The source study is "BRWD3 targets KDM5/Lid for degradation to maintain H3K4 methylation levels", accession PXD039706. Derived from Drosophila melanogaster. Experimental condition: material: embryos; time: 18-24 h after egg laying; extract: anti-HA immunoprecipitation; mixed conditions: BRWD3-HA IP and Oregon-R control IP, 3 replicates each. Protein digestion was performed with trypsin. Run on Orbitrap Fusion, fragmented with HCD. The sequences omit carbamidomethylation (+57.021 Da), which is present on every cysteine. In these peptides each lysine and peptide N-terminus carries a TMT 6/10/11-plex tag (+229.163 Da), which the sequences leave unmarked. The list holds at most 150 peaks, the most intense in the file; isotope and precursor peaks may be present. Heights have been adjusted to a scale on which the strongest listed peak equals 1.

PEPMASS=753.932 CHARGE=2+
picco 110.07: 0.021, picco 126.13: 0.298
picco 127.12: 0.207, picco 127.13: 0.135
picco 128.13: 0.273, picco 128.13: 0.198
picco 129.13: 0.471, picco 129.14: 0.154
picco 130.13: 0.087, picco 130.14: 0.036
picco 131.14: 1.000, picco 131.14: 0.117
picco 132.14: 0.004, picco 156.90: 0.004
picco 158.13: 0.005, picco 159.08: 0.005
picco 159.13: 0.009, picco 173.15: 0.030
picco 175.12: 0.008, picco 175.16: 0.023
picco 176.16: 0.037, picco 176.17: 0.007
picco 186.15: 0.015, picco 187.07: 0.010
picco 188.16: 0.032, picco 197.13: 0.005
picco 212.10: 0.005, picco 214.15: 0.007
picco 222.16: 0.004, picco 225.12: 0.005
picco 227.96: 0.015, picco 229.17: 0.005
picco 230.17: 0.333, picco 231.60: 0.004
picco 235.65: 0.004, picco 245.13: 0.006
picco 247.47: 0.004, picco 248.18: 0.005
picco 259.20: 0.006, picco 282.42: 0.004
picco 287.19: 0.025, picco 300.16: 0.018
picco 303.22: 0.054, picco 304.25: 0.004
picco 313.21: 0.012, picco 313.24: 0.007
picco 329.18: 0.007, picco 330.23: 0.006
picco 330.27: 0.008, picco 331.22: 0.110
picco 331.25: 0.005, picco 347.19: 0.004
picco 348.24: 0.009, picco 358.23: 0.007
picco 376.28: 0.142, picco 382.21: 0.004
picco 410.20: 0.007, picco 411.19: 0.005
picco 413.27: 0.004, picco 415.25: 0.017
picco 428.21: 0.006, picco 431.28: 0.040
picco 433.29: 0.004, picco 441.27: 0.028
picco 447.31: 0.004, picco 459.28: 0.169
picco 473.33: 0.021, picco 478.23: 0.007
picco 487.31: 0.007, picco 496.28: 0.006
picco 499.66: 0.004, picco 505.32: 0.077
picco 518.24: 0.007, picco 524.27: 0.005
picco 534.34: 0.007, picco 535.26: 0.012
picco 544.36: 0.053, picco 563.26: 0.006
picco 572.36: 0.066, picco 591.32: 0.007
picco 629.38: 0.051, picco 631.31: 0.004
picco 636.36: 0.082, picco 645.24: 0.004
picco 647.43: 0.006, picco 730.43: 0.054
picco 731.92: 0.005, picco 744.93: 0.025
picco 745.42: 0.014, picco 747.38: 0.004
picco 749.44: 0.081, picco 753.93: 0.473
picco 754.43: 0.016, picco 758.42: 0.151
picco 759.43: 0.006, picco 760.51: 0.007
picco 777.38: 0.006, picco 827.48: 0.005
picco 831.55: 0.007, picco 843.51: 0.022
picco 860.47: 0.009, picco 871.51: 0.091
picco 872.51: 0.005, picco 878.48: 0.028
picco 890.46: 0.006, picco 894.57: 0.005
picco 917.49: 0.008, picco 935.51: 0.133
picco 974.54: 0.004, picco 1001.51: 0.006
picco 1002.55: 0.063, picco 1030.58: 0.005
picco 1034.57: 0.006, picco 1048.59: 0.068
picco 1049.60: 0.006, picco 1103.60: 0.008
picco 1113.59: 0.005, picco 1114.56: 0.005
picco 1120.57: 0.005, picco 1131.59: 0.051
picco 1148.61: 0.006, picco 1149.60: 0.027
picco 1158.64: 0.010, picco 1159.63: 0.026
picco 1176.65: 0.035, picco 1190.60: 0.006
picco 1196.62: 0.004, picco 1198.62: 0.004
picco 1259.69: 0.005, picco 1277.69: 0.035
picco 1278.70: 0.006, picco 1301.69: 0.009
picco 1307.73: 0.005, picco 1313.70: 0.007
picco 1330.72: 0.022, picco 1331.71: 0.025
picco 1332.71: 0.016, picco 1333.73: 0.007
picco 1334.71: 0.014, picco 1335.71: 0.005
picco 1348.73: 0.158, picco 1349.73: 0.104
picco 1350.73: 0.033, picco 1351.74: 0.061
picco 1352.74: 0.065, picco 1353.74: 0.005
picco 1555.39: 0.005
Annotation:
376.28: y1 +K
505.32: y2 +E
636.36: y3 +M
749.44: y4 +L
878.48: y5 +E
935.51: y6 +G
1048.59: y7 +L
1176.65: y8 +Q
331.22: b1 +T
459.28: b2 +Q
572.36: b3 +L
629.38: b4 +G
758.42: b5 +E
871.51: b6 +L
1002.55: b7 +M
1131.59: b8 +E
487.31: y2-H2O
860.47: y5-H2O
917.49: y6-H2O
1030.58: y7-H2O
1158.64: y8-H2O
1159.63: y8-NH3
441.27: b2-H2O
1113.59: b8-H2O
1114.56: b8-NH3
303.22: a1
431.28: a2
544.36: a3
730.43: a5
843.51: a6
1103.60: a8
744.93: p-H2O 2+
745.42: p-NH3 2+
753.93: p 2+
159.08: internal GE-CO
187.07: internal GE
245.13: internal LM
300.16: internal LGE
428.21: internal QLGE
230.17: whole tag
126.13: reporter
127.12: reporter
127.13: reporter
128.13: reporter
128.13: reporter
129.13: reporter
129.14: reporter
130.13: reporter
130.14: reporter
131.14: reporter
131.14: reporter
132.14: reporter isotope
754.43: p 2+ isotope
759.43: b5 isotope
872.51: b6 isotope
1049.60: y7 isotope
Rank 1: TQLGELMEK, 0.99
Theoretical neutral mass: 1505.8529 Da | Intensity explained: 82% | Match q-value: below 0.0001 | Protein match: Myosin heavy chain 95F (jar, Q01989) | Location: 644-652 | Observed mass: 1505.849 Da | Order not shown by the fragments: none